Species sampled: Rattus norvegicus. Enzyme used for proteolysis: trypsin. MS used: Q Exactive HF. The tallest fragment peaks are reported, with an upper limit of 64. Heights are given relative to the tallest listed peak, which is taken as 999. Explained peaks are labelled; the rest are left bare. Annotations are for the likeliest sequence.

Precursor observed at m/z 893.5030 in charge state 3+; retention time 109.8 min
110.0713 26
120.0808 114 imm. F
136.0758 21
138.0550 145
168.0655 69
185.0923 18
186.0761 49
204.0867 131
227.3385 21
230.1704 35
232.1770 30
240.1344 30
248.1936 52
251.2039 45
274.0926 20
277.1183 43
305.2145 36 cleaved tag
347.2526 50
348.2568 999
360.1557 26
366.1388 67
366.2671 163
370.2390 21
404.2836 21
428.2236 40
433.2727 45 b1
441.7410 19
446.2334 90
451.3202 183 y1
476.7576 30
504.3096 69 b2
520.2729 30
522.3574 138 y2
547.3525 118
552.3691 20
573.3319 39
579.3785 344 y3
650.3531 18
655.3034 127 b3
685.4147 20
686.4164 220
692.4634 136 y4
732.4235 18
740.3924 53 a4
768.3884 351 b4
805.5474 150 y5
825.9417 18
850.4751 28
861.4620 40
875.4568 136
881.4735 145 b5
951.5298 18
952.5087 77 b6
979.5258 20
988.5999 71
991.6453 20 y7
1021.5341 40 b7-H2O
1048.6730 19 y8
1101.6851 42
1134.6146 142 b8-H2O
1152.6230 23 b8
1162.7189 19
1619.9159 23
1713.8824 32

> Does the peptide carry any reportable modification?
Yes, this peptide has a TMTpro tag on the N-terminus, trioxidation on C3 and a TMTpro tag on K20.

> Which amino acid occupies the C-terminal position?
Lysine (K)

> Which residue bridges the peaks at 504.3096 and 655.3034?
The interval measures 150.9938 and matches cysteine (C) with trioxidation, residue mass 150.9939.

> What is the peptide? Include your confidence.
{"(tmtpro)-QAC(triox)ILASIFETTGSVLLGAK(tmtpro)": "90%"}

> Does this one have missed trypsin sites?
No, none.